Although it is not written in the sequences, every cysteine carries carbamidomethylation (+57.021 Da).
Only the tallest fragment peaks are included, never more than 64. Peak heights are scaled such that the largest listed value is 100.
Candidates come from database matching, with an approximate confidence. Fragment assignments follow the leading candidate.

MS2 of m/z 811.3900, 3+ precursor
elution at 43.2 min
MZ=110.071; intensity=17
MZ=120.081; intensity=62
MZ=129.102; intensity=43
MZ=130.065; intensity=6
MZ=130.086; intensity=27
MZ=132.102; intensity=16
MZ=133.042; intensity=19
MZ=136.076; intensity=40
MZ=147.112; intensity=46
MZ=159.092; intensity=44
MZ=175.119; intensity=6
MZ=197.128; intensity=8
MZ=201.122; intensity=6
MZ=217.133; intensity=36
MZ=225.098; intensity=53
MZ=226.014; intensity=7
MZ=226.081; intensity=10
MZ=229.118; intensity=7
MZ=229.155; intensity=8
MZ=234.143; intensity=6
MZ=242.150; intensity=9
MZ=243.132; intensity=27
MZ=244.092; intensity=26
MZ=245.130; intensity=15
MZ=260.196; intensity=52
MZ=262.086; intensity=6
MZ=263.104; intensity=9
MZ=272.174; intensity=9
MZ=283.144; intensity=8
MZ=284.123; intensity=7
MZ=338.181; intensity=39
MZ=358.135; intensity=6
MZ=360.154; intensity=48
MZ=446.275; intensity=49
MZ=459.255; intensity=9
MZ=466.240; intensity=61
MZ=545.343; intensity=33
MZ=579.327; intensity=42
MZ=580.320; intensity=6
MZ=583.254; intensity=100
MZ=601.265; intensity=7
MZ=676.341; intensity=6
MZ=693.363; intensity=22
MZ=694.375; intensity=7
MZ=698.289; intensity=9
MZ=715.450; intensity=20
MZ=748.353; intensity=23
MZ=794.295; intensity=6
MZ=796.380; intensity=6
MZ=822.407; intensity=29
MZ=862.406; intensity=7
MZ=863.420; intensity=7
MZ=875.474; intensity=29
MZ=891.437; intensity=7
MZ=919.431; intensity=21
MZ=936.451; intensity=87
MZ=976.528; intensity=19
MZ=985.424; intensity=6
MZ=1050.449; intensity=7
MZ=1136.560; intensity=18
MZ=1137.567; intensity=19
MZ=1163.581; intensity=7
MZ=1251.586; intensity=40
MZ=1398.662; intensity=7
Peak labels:
147.112 y1 +K
260.196 y2 +L
446.275 y3 +W
545.343 y4 +V
715.450 y6 +GI
875.474 y7 +C
976.528 y8 +T
1136.560 y9 +C
1251.586 y10 +D
1398.662 y11 +F
748.353 y12^2 +P
225.098 b2 +SH
338.181 b3 +L
466.240 b4 +Q
579.327 b5 +I
693.363 b6 +N
822.407 b7 +E
936.451 b8 +N
129.102 y1-H2O
130.086 y1-NH3
796.380 y13-H2O^2
676.341 b6-NH3
919.431 b8-NH3
217.133 internal PF-CO
226.081 internal NE-H2O
242.150 internal LQ
244.092 internal NE
245.130 internal PF
262.086 internal CT
263.104 internal FD
358.135 internal NEN
360.154 internal PFD
110.071 immonium H
120.081 immonium F
133.042 immonium C(cam)
159.092 immonium W
1137.567 y9 13C
Sequences that fit:
1. SHLQINENPFDCTCGIVWLK isolated at M+1 (90%)
Modified residues: only the fixed ones
Formula: C107H163N29O32S2
Calculated monoisotopic mass: 2430.1460 Da
Protein match: Immunoglobulin superfamily containing leucine-rich repeat protein (ISLR, O14498)
Residues whose order the peaks leave open: S1-H2, G15-I16

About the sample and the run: Taxon: Homo sapiens. Recorded for this sample: material: urine; clinical group: healthy; extract: protein fraction (ultrafiltration retentate, digested); fraction: fraction 6; method: LC-MS/MS, Q Exactive. Fragmented using HCD.